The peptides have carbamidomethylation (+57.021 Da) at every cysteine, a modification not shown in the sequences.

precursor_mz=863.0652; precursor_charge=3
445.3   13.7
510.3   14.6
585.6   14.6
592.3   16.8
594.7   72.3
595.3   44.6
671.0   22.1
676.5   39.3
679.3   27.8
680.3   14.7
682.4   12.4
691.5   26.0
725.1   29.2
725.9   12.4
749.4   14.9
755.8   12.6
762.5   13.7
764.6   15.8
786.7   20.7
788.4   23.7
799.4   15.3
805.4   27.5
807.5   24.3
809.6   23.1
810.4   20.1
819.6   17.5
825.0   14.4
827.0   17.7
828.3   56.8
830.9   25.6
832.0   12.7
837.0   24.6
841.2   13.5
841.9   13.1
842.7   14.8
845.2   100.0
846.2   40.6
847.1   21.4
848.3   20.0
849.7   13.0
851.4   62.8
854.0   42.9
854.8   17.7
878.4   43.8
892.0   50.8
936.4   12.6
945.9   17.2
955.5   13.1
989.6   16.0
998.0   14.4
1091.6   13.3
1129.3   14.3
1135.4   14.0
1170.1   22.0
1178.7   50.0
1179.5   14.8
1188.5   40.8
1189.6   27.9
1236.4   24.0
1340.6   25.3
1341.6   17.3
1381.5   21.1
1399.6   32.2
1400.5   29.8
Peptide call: VNSDNFQSN[+0.9840]GATYPGGVAQSFGGVGR 75% or VN[+0.9840]SDNFQSNGATYPGGVAQSFGGVGR 5% or VNSDN[+0.9840]FQSNGATYPGGVAQSFGGVGR 5%
The peaks do not settle the modification site.
Fragment ions (top candidate):
445.3   13.7 [y5]
510.3   14.6 [n/a]
585.6   14.6 [n/a]
592.3   16.8 [y6]
594.7   72.3 [y13 2+]
595.3   44.6 [n/a]
671.0   22.1 [n/a]
676.5   39.3 [y14 2+]
679.3   27.8 [y7]
680.3   14.7 [y7 iso1]
682.4   12.4 [n/a]
691.5   26.0 [b13-H2O 2+]
725.1   29.2 [n/a]
725.9   12.4 [n/a]
749.4   14.9 [n/a]
755.8   12.6 [n/a]
762.5   13.7 [y16 2+]
764.6   15.8 [n/a]
786.7   20.7 [n/a]
788.4   23.7 [b7-NH3]
799.4   15.3 [n/a]
805.4   27.5 [b7]
807.5   24.3 [y8]
809.6   23.1 [n/a]
810.4   20.1 [n/a]
819.6   17.5 [n/a]
825.0   14.4 [n/a]
827.0   17.7 [n/a]
828.3   56.8 [n/a]
830.9   25.6 [n/a]
832.0   12.7 [n/a]
837.0   24.6 [n/a]
841.2   13.5 [n/a]
841.9   13.1 [n/a]
842.7   14.8 [n/a]
845.2   100.0 [n/a]
846.2   40.6 [n/a]
847.1   21.4 [n/a]
848.3   20.0 [n/a]
849.7   13.0 [n/a]
851.4   62.8 [n/a]
854.0   42.9 [n/a]
854.8   17.7 [n/a]
878.4   43.8 [y9]
892.0   50.8 [y19 2+]
936.4   12.6 [n/a]
945.9   17.2 [b19-H2O 2+]
955.5   13.1 [n/a]
989.6   16.0 [n/a]
998.0   14.4 [n/a]
1091.6   13.3 [y12 or b22-H2O 2+]
1129.3   14.3 [b23 2+]
1135.4   14.0 [b11]
1170.1   22.0 [n/a]
1178.7   50.0 [b24 2+]
1179.5   14.8 [n/a]
1188.5   40.8 [y13]
1189.6   27.9 [y13 iso1]
1236.4   24.0 [b12]
1340.6   25.3 [n/a]
1341.6   17.3 [n/a]
1381.5   21.1 [b13-H2O]
1399.6   32.2 [b13]
1400.5   29.8 [b13 iso1]

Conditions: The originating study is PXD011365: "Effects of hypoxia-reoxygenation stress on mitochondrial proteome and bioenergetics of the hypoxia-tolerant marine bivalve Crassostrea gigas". The sample originates from Magallana gigas. The sample: material: gill mitochondria; extract: phosphoprotein-enriched mitochondrial proteins. The protein sample was treated with trypsin for digestion. Fragments were measured at unit resolution, so match them within 0.5 m/z.